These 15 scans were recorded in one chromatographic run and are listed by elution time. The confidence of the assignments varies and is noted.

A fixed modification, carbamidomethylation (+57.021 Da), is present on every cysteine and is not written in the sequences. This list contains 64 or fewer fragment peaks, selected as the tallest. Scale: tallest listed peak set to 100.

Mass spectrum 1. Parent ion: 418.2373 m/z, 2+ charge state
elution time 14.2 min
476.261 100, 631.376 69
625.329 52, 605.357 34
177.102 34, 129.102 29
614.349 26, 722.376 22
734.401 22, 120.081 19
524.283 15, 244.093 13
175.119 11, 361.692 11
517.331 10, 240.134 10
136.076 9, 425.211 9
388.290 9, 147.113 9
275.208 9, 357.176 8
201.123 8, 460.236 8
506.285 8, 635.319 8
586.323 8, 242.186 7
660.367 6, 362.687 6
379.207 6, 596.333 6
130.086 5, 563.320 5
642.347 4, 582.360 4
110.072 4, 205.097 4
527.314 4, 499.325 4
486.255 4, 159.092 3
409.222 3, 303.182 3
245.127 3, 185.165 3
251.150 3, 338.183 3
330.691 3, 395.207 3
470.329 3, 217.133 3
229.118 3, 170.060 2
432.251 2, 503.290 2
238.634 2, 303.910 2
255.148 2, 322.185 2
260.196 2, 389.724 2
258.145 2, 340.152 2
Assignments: nothing assigned
Best match: no reliable match
Neutral mass: 834.460 Da

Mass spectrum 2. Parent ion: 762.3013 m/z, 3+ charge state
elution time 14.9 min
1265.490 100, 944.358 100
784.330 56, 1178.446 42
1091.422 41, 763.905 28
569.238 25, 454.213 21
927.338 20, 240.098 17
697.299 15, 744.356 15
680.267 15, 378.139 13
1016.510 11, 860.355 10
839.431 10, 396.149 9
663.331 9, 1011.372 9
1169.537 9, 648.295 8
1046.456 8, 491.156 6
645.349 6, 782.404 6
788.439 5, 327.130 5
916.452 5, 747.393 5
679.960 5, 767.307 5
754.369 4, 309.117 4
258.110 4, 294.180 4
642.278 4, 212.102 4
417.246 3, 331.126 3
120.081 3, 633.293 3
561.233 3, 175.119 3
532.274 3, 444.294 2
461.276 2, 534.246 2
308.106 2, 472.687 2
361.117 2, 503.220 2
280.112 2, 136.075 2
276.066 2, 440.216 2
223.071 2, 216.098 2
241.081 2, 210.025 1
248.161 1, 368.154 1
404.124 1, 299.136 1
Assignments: nothing assigned
Best match: no reliable match
Neutral mass: 2283.882 Da

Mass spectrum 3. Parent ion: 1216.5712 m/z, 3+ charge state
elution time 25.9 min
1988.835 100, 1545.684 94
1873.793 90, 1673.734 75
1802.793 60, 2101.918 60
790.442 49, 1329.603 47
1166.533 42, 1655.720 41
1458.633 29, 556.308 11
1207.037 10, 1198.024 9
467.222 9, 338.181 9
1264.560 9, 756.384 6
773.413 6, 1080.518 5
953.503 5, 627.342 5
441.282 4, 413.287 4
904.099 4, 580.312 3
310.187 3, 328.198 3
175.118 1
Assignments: nothing assigned
Best match: unassigned
Neutral mass: 3646.692 Da

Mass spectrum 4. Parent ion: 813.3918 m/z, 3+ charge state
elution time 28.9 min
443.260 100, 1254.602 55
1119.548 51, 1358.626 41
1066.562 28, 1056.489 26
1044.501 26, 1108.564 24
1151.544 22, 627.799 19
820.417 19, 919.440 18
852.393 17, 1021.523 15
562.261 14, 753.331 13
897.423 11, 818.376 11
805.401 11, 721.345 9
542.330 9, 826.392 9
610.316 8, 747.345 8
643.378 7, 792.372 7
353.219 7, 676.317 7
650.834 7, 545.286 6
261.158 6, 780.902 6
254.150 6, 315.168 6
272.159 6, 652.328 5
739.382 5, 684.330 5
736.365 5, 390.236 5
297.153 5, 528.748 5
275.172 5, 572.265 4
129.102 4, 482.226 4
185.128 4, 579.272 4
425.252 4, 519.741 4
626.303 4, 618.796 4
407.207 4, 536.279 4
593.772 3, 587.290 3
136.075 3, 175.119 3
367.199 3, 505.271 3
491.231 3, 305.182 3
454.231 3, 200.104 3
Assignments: nothing assigned
Best match: no confident match
Neutral mass: 2437.154 Da

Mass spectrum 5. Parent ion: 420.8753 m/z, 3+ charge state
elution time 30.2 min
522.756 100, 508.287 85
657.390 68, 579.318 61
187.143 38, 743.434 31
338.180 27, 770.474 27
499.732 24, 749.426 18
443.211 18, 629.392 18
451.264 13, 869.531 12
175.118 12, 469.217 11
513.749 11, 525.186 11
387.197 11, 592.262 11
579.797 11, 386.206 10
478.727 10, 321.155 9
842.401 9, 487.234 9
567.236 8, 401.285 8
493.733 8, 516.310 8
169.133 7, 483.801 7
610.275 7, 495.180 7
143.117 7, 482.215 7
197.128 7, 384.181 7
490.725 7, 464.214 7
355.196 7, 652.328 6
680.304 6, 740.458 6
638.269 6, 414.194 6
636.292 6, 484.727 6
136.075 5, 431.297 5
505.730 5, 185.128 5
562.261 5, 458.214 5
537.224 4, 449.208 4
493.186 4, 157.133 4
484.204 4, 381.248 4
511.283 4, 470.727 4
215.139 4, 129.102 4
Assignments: nothing assigned
Best match: unassigned
Neutral mass: 1259.604 Da

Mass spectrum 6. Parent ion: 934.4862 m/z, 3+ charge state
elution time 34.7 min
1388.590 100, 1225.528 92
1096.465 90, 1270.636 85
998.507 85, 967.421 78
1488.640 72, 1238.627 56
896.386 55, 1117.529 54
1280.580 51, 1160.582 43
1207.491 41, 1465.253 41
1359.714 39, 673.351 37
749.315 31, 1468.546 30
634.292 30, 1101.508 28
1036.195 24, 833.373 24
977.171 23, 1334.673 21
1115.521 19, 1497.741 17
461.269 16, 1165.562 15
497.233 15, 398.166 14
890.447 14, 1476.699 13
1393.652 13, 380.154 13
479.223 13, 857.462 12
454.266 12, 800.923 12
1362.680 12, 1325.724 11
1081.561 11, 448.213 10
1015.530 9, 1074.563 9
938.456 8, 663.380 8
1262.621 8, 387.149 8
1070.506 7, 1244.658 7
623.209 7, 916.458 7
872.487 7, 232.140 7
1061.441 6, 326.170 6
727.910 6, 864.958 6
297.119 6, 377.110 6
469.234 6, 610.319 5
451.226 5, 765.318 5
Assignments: nothing assigned
Best match: no peptide assigned
Neutral mass: 2800.437 Da

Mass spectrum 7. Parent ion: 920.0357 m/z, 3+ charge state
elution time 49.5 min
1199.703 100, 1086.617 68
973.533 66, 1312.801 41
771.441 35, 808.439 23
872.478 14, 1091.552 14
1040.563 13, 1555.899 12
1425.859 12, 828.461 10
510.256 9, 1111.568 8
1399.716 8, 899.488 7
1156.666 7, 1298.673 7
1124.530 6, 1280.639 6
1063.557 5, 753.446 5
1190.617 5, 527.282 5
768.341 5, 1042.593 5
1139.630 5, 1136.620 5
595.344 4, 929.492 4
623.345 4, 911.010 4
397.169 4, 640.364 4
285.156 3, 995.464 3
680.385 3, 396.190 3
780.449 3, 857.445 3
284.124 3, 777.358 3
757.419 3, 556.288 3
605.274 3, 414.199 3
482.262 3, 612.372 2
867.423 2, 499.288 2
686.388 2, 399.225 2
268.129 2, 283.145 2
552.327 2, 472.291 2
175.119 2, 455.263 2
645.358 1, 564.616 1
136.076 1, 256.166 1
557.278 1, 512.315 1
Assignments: nothing assigned
Best match: unidentified
Neutral mass: 2757.085 Da

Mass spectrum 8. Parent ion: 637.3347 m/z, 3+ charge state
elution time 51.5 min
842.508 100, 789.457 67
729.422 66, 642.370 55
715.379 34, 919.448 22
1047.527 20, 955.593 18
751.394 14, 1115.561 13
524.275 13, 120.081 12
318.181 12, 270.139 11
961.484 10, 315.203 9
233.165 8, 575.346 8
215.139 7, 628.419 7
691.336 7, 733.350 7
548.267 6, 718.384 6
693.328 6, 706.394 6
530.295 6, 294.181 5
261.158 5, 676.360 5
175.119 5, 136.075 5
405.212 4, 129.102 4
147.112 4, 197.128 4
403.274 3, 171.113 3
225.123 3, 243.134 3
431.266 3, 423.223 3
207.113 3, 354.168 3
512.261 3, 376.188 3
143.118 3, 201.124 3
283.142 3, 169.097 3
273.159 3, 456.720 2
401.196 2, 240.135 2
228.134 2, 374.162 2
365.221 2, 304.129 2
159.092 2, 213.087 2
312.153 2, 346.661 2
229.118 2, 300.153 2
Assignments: 147.112 [y1 +K], 294.181 [y2 +F], 423.223 [y3 +E], 524.275 [y4 +T], 751.394 [y6 +NL], 261.158 [b2 +FL], 376.188 [b3 +D], 548.267 [b5 +TA], 718.384 [b7 +IG], 129.102 [y1-H2O], 405.212 [y3-H2O], 233.165 [a2], 120.081 [imm(F)]
Best match: FLDTAIGAAGELNLTEFK
Assignment confidence: 90%
Mods: none | Precursor error: -0.5 ppm | Neutral mass: 1908.982 Da | Residues the ladder does not order: F1-L2, T4-A5, I6-G7, A8-L12, N13-L14

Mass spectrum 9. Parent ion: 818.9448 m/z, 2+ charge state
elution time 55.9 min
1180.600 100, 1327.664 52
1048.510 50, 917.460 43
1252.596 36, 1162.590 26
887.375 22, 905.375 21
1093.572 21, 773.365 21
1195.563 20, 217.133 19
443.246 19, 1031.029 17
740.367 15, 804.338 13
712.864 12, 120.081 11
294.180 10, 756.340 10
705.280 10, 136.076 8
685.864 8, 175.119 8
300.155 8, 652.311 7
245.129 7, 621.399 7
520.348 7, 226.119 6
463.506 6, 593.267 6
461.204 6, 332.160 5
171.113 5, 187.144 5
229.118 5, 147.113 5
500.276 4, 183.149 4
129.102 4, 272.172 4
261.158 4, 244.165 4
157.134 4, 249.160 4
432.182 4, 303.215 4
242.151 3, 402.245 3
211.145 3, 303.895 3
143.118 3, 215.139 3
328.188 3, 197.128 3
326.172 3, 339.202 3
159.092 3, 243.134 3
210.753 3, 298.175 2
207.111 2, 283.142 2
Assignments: 147.113 [y1 +K], 294.180 [y2 +F], 520.348 [y4 +LI], 621.399 [y5 +T], 1093.572 [y9], 1180.600 [y10 +S], 1327.664 [y11 +F], 712.864 [y12++ +P], 129.102 [y1-H2O], 1162.590 [y10-H2O], 332.160 [PFS internal], 443.246 [EVTL internal], 461.204 [PFSE internal], 120.081 [imm(F)]
Best match: IVPFSEDEVTLIFK
Assignment confidence: 98%
Mods: none | Precursor error: -0.6 ppm | Neutral mass: 1635.875 Da | Residues the ladder does not order: I1-V2, E6-V9

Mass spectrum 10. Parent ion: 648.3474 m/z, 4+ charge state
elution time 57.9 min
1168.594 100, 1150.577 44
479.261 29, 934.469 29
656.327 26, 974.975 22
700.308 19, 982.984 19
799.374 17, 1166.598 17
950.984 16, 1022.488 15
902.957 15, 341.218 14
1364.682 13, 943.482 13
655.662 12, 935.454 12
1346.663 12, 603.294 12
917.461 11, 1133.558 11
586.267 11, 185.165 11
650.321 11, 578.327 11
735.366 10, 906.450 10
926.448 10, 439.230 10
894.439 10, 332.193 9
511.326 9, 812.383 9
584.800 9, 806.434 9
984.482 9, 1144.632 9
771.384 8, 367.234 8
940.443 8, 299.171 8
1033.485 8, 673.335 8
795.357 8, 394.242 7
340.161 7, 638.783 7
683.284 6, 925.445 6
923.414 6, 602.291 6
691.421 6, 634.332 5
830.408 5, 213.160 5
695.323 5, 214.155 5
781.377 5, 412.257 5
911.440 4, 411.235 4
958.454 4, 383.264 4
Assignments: nothing assigned
Best match: unassigned
Neutral mass: 2589.360 Da

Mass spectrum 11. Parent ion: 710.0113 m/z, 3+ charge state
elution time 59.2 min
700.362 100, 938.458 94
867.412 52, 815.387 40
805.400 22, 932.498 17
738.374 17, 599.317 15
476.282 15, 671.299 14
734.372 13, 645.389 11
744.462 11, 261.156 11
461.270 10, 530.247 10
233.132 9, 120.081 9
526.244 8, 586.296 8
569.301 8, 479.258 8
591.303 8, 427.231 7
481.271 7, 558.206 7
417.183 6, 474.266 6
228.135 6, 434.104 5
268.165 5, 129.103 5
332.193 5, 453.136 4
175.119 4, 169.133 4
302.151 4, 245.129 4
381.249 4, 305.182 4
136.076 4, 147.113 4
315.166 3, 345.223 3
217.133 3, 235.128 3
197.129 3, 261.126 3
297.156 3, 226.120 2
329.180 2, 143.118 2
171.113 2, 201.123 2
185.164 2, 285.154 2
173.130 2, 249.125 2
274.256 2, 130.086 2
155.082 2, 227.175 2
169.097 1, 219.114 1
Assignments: 175.119 [y1 +R], 476.282 [y4 +SIT], 591.303 [y5 +D], 738.374 [y6 +F], 867.412 [y7 +E], 938.458 [y8 +A], 558.206 [b5], 671.299 [b6 +I], 332.193 [AIF internal], 120.081 [imm(F)]
Best match: NQDEAIFATSLAEFDSITR
Assignment confidence: 90%
Mods: none | Precursor error: +0.0 ppm | Neutral mass: 2127.012 Da | Residues the ladder does not order: N1-A5, F7-L11, S16-T18

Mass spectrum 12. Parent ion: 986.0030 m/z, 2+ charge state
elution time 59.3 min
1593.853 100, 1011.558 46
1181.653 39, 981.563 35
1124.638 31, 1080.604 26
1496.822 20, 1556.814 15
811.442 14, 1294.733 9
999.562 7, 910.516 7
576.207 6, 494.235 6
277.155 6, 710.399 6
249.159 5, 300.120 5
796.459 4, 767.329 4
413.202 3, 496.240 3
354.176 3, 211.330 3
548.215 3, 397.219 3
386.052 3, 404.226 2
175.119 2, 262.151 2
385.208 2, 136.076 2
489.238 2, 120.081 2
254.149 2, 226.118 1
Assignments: nothing assigned
Best match: not identified
Neutral mass: 1969.991 Da

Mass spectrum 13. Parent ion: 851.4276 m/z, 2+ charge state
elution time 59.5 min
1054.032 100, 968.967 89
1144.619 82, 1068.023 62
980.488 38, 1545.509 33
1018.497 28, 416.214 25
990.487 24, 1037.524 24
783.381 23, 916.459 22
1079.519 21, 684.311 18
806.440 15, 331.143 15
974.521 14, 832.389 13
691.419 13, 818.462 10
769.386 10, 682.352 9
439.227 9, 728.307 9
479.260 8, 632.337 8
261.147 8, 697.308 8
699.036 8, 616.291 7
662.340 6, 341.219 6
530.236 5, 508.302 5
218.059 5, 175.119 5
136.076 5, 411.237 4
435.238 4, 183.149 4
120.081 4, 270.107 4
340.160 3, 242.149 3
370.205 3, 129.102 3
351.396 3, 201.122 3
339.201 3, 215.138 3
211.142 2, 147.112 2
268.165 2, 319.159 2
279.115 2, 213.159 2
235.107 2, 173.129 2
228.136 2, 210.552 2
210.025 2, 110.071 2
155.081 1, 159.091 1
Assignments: nothing assigned
Best match: unassigned
Neutral mass: 1700.841 Da

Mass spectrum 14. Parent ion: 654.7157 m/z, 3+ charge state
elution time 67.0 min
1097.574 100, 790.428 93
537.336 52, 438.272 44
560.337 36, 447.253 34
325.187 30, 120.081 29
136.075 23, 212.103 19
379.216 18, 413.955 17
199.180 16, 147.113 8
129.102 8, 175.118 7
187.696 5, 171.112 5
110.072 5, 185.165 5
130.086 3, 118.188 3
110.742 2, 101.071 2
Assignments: 147.113 [y1 +K], 447.253 [y5], 560.337 [y6 +I], 790.428 [y8 +TE], 438.272 [b4], 129.102 [y1-H2O], 130.086 [y1-NH3], 199.180 [a2], 171.112 [IG internal], 212.103 [PN internal], 325.187 [LPN internal], 537.336 [PNLLV internal], 120.081 [imm(F)], 136.075 [imm(Y)]
Best match: LLPNLLVVYFTEIGATAK
Assignment confidence: 90%
Mods: none | Precursor error: +0.8 ppm | Neutral mass: 1961.125 Da | Residues the ladder does not order: L1-N4, L5-F10, T11-E12, G14-A17

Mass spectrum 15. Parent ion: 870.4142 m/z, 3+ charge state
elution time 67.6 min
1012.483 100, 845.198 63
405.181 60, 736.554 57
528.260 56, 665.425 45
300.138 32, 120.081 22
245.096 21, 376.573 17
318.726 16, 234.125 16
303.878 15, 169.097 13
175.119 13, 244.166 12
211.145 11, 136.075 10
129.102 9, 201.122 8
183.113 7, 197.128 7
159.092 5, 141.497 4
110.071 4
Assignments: nothing assigned
Best match: no peptide assigned
Neutral mass: 2608.221 Da

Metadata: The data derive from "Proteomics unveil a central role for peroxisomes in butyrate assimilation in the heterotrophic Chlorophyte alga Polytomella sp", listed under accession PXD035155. Source organism: Polytomella sp. SAG 198.80. Sample conditions: strain: SAG 198.80; material: cells; medium: HBP medium with butyrate (1 gC/L); time: exponential growth phase. The protease here was trypsin. For these measurements the instrument was Q Exactive HF.